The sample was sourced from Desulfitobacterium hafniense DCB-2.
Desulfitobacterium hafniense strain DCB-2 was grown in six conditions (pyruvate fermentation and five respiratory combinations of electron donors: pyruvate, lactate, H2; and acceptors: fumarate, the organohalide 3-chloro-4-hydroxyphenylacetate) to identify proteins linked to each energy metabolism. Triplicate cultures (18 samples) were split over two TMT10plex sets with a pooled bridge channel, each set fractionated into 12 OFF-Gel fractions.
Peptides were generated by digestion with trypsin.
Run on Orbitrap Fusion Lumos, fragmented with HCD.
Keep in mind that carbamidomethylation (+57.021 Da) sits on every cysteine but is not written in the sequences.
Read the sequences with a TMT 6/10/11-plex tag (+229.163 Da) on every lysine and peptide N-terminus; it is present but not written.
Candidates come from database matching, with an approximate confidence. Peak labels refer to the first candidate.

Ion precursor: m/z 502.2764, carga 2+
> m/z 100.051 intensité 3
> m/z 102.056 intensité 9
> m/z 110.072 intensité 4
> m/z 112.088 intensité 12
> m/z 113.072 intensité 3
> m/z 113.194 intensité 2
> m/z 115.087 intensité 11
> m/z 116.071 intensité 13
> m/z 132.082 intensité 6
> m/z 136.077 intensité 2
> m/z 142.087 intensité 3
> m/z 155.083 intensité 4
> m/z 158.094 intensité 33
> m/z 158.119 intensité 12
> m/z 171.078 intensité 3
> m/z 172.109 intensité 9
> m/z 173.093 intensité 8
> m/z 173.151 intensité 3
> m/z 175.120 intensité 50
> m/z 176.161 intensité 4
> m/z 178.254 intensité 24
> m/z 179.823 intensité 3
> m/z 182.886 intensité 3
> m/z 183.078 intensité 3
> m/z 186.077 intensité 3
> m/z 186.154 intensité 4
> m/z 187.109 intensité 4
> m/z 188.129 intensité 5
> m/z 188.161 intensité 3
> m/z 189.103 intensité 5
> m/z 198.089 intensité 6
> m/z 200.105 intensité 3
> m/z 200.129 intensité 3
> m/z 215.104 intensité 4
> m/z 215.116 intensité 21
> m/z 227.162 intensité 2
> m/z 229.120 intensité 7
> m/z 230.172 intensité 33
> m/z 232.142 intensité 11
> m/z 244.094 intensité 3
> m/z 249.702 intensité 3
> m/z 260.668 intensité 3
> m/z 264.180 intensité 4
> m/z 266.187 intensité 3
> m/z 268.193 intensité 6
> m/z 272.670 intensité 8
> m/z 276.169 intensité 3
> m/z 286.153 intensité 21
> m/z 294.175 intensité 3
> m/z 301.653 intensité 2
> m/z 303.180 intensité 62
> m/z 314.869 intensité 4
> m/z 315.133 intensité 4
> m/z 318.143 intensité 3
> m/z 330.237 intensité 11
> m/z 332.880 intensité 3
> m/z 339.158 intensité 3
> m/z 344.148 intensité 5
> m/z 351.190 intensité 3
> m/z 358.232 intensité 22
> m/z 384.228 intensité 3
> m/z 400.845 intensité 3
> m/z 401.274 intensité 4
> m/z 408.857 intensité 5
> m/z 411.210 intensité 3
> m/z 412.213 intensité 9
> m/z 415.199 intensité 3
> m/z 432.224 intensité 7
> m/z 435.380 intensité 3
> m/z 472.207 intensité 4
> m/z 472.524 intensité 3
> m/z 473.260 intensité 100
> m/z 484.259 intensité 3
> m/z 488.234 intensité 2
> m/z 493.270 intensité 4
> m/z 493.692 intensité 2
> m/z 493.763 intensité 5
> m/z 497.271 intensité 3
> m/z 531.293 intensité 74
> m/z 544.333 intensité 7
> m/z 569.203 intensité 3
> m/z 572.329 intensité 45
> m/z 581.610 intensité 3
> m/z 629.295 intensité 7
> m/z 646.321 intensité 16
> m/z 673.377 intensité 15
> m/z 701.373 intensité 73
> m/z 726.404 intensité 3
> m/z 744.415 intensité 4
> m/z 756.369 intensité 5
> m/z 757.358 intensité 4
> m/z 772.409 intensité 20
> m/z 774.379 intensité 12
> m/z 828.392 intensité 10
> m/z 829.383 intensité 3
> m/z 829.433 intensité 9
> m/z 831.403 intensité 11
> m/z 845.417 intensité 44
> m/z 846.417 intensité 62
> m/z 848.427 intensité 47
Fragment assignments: 473.260 (b2), 531.293 (y5), 701.373 (b4), 303.180 (y3), 175.120 (y1), 572.329 (b3), 158.094 (y1-NH3), 230.172 (intact tag), 358.232 (b1), 215.116 (y2-NH3), 286.153 (y3-NH3), 772.409 (b5), 646.321 (y6), 673.377 (a4), 112.088 (R-NH3 immonium), 330.237 (a1), 232.142 (y2), 829.433 (b6), 102.056 (E immonium), 544.333 (a3), 629.295 (y6-NH3), 432.224 (y4), 229.120 (VE internal), 493.763 (parent-NH3 2+), 344.148 (DVE internal), 744.415 (a5), 187.109 (DV-CO internal), 493.270 (parent-H2O 2+), 215.104 (DV internal), 415.199 (y4-NH3)
Candidate: QDVEAGR [confident]
Monoisotopic mass: 1002.5297 Da; Precursor error: +8.5 ppm; Bonds covered: 6 of 6; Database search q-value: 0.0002; Organism: Desulfitobacterium hafniense; Neutral mass: 1002.538 Da; Stretches of unproven order: none